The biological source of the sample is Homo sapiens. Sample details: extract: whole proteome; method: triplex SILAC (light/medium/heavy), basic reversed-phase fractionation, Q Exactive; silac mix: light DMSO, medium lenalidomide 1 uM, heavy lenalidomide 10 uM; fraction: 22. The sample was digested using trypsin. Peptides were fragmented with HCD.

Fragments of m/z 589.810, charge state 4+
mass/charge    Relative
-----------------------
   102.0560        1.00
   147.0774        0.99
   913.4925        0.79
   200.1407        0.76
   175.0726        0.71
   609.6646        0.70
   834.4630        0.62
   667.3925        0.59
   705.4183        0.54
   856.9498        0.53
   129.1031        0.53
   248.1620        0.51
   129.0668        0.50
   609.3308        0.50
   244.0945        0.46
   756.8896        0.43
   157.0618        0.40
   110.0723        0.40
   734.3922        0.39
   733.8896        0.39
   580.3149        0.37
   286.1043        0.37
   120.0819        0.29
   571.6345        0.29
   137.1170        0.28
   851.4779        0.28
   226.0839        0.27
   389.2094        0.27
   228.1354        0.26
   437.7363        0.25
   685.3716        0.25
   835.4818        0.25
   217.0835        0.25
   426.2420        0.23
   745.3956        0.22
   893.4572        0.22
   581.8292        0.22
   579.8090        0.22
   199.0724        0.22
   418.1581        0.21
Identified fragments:
102.0560 imm(E)
147.0774 a2
913.4925 y16++
200.1407 int. NI-CO
175.0726 b2
609.6646 y16+++ isotope
834.4630 y7
705.4183 y6
856.9498 y15++
129.1031 y1-H2O
248.1620 y2
609.3308 y16+++
244.0945 int. EN
756.8896 y13++
157.0618 b2-H2O
110.0723 imm(H)
286.1043 b3-H2O
571.6345 y15+++
226.0839 int. EN-H2O
228.1354 int. NI
217.0835 int. SE
199.0724 int. SE-H2O
418.1581 b4
Best hit: SSENILTVHEQANVESLKETK
Estimated probability: 90%
Competing matches: n/a
PTMs: none | Calculated mass: 2355.1918 Da | Cleavages seen: 8 of 20 | Protein match: Deoxynucleotidyltransferase terminal-interacting protein 2 (DNTTIP2, Q5QJE6) | Residues: 273-293 | Precursor neutral mass: 2355.211 Da